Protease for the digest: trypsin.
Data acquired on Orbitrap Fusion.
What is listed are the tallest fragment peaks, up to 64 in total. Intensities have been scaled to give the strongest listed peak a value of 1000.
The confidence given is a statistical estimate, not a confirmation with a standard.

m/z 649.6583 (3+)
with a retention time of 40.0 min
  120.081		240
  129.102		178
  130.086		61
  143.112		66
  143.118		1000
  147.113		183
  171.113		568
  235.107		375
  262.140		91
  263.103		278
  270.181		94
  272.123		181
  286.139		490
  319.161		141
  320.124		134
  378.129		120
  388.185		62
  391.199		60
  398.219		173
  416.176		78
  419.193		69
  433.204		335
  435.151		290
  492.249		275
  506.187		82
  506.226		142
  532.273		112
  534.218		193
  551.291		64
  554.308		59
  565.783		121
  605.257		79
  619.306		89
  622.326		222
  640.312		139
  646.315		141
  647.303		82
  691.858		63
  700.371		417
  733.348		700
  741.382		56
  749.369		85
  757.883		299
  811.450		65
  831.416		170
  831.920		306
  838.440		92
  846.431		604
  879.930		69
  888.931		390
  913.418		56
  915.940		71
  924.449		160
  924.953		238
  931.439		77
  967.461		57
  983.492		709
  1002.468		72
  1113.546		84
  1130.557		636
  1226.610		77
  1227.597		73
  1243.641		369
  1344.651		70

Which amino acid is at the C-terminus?
Lysine, i.e. K.

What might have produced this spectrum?
VADFDGVLFHISNVNGDK
ID confidence: 0.99

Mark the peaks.
m/z 120.081: imm(F)
m/z 129.102: y1-H2O
m/z 130.086: y1-NH3
m/z 143.118: a2
m/z 147.113: y1
m/z 171.113: b2
m/z 235.107: internal DF-CO
m/z 262.140: y2
m/z 263.103: internal DF
m/z 270.181: internal GVL
m/z 272.123: internal DGV
m/z 286.139: b3
m/z 319.161: y3
m/z 320.124: internal FDG
m/z 378.129: internal DFD
m/z 398.219: internal LFH
m/z 416.176: y4-NH3
m/z 419.193: internal FDGV
m/z 433.204: b4
m/z 435.151: internal DFDG
m/z 492.249: y9++
m/z 532.273: y5
m/z 565.783: y10++
m/z 605.257: b6
m/z 622.326: y11++
m/z 646.315: y6
m/z 691.858: y13-NH3++
m/z 700.371: y13++
m/z 733.348: y7
m/z 749.369: b14-NH3++
m/z 757.883: b14++
m/z 831.416: y15++
m/z 831.920: y15++ isotope
m/z 846.431: y8
m/z 879.930: y16-H2O++
m/z 888.931: y16++
m/z 915.940: y17-NH3++
m/z 924.449: y17++
m/z 924.953: y17++ isotope
m/z 983.492: y9
m/z 1130.557: y10
m/z 1226.610: y11-NH3
m/z 1243.641: y11

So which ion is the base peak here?
m/z 143.118 represents a2, namely the first 2 residues (VA), charge 1+, minus CO.

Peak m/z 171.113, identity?
That's b2 at m/z 171.113, in other words the first 2 residues (VA), charge 1+.